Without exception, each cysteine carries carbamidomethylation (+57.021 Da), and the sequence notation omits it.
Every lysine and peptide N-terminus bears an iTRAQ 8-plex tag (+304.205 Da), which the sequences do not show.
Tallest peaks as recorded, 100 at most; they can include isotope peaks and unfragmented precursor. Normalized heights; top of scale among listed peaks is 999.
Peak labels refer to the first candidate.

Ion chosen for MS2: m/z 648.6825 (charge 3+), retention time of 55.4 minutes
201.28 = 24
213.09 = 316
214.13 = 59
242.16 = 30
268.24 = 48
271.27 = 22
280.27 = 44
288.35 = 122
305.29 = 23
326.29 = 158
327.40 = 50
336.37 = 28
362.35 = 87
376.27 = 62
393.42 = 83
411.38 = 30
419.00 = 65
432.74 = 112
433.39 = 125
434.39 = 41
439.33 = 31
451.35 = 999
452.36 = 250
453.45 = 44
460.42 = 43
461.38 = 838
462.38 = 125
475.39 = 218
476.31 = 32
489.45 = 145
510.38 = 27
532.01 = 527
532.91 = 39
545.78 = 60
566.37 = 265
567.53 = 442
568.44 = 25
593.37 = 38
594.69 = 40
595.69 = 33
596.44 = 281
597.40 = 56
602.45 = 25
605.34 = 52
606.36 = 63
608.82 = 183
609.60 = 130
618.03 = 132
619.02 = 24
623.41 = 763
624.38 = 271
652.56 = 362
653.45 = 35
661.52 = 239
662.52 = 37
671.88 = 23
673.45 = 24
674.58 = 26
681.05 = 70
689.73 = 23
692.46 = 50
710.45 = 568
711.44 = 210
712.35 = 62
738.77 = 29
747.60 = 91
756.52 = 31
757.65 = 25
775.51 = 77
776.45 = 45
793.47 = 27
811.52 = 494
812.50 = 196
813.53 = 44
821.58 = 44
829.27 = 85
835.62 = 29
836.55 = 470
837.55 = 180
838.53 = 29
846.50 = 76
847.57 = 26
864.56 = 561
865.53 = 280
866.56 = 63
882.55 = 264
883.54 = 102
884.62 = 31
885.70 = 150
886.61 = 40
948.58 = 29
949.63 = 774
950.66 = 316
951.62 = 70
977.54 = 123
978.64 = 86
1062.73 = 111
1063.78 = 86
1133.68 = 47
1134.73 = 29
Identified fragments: {"288.35": "y(2) +LR", "451.35": "y(3) +Y", "566.37": "y(4) +D", "623.41": "y(5) +G", "710.45": "y(6) +S", "811.52": "y(7) +T", "882.55": "y(8) +A", "362.35": "b(1) +G", "461.38": "b(2) +V", "836.55": "b(5) +YPD", "949.63": "b(6) +L", "475.39": "b(6)²⁺", "1062.73": "b(7) +L", "532.01": "b(7)²⁺", "1133.68": "b(8) +A", "567.53": "b(8)²⁺", "618.03": "b(9)²⁺ +T", "747.60": "b(12)²⁺ +SGD", "829.27": "b(13)²⁺ +Y", "885.70": "b(14)²⁺ +L", "271.27": "y(2)-NH3", "692.46": "y(6)-H2O", "489.45": "y(9)-H2O²⁺", "596.44": "a(3)", "433.39": "a(2) or y(3)-H2O", "452.36": "y(3) M+1", "462.38": "b(2) M+1", "711.44": "y(6) M+1", "812.50": "y(7) M+1", "837.55": "b(5) M+1", "883.54": "y(8) M+1", "950.66": "b(6) M+1", "1063.78": "b(7) M+1", "1134.73": "b(8) M+1"}
Best hit: GVYPDLLATSGDYLR - secure, 99%
Modified residues: only the fixed ones
Molecular formula: C81[13C]7H138N21[15N]O27
Monoisotopic mass: 1943.0307 Da
Precursor mass error: -2.6 ppm
Intensity explained: 65%
Cleavages seen: 12 of 14
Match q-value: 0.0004
Protein: DDB1- and CUL4-associated factor 7 (Dcaf7, A6HJZ8)
Position in protein: 82-96

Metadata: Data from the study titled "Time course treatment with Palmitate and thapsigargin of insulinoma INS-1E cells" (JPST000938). The material is from Rattus rattus. Experimental condition: material: INS-1E insulinoma cells; strain: INS-1E. enzyme=trypsin. The fragmentation method was CID, and the measurements were made on LTQ Orbitrap Velos. Fragments were measured at unit resolution, so match them within 0.5 m/z.